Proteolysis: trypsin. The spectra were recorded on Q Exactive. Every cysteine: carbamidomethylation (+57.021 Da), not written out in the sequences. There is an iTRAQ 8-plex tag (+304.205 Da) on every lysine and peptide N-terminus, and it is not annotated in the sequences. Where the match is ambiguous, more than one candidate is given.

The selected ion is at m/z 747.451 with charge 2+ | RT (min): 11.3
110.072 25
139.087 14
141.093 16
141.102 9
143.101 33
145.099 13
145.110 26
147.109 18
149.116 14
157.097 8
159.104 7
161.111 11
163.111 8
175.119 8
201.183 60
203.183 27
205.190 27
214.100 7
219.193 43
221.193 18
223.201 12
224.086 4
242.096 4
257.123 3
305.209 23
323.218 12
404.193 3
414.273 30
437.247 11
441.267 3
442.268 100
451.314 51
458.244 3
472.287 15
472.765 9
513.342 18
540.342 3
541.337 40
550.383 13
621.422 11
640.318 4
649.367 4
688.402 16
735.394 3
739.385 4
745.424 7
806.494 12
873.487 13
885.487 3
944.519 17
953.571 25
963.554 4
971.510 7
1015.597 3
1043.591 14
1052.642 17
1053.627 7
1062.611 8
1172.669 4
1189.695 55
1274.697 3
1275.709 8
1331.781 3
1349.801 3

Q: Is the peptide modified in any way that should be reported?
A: None to report.

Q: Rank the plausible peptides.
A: HVFGQAVK
Match confidence: very high, 99%

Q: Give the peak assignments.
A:
451.314: y1+
550.383: y2+
621.422: y3+
806.494: y5+
953.571: y6+
1052.642: y7+
442.268: b1+
541.337: b2+
688.402: b3+
745.424: b4+
873.487: b5+
437.247: b5++
944.519: b6+
472.765: b6++
1043.591: b7+
414.273: a1+
513.342: a2+
1015.597: a7+
257.123: internal GQA
404.193: internal FGQA
110.072: Imm-H
305.209: intact tag

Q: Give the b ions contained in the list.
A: b1, b2, b3, b4, b5, b6 and b7.

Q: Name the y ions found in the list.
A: y1, y2, y3, y5, y6 and y7.

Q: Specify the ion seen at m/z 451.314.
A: Ion: y1+. m/z: 451.314. Corresponds to the last residue (K), charge 1+.

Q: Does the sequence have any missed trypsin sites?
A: It has none.